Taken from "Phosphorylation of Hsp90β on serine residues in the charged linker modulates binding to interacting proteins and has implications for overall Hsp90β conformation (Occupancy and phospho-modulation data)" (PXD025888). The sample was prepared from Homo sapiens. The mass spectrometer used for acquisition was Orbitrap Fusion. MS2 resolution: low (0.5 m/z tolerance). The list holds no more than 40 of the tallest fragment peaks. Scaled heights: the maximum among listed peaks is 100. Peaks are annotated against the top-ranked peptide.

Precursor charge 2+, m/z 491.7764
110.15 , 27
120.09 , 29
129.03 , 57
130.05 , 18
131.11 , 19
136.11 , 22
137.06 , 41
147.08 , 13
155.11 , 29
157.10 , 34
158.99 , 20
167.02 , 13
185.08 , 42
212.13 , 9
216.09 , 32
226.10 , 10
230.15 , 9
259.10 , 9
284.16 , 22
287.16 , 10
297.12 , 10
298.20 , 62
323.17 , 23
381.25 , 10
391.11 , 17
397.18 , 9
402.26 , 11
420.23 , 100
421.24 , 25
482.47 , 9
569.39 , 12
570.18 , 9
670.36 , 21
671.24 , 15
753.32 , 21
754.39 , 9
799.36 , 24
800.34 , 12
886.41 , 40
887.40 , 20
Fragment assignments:
131.11	a2
136.11	Imm-Y
137.06	y1-H2O
155.11	y1
158.99	b2
216.09	b3
226.10	y2
259.10	a4
287.16	b4
323.17	y3
402.26	y4-H2O
420.23	y4
421.24	y4 M+1
Top candidate: TGGAYIPPAK(+8) (99%)
Modified residues: a heavy SILAC label on K10
Monoisotopic mass: 981.5375 Da
Error: +0.8 ppm
Intensity explained: 38%
Bond coverage: 7 of 9
Organism: Homo sapiens
Order not shown by the fragments: T1-G2, Y5-I6